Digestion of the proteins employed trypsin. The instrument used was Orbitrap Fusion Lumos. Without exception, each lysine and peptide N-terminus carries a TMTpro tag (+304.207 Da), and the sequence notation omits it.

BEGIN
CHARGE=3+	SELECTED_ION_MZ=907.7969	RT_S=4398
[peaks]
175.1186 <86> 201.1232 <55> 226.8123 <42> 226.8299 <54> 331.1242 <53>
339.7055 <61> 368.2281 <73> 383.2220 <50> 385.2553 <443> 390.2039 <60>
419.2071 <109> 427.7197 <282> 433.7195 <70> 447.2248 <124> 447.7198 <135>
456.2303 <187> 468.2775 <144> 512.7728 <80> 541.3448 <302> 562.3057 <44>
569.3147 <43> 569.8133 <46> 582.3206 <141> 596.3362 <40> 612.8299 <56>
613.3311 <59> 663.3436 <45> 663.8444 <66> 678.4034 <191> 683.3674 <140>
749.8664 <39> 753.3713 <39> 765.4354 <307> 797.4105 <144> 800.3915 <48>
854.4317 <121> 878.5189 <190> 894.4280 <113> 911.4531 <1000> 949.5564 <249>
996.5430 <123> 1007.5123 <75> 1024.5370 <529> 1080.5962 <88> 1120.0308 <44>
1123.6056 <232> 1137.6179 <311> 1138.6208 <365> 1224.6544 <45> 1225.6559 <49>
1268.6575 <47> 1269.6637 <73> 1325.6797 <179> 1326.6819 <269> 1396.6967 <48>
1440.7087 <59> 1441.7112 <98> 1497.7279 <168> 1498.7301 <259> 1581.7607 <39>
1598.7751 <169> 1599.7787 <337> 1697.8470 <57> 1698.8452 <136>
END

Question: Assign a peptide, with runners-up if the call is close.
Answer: YNTNGGIVTGDGMGMALSHGVPLR (99%)

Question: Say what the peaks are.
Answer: b(6) = 911.4531, b(7) = 1024.5370, y(3) = 385.2553, y(11) iso1 = 1138.6208, y(11) = 1137.6179, y(7) = 765.4354, y(5) = 541.3448, y(13) iso1 = 1326.6819, y(15) iso1 = 1498.7301, y(9) = 949.5564, b(8) = 1123.6056, y(6) = 678.4034, y(8) = 878.5189, y(13) = 1325.6797, y(16) = 1598.7751, y(15) = 1497.7279, b(4) = 797.4105, b(1) = 468.2775, b(2) = 582.3206, b(3) = 683.3674, a(7) = 996.5430, b(5) = 854.4317, b(6)-NH3 = 894.4280, y(14) iso1 = 1441.7112, y(10) = 1080.5962, y(1) = 175.1186, b(7)-NH3 = 1007.5123, y(3)-NH3 = 368.2281, y(12) iso1 = 1269.6637, y(13) 2+ iso1 = 663.8444, y(6) 2+ = 339.7055, y(14) = 1440.7087, y(17) = 1697.8470, int(VT) = 201.1232, int(TGDG) = 331.1242, y(7) 2+ = 383.2220, b(9) iso1 = 1225.6559, b(11) = 1396.6967, y(12) = 1268.6575, y(11) 2+ iso1 = 569.8133, y(13) 2+ = 663.3436, b(9) = 1224.6544, y(11) 2+ = 569.3147, y(16)-NH3 = 1581.7607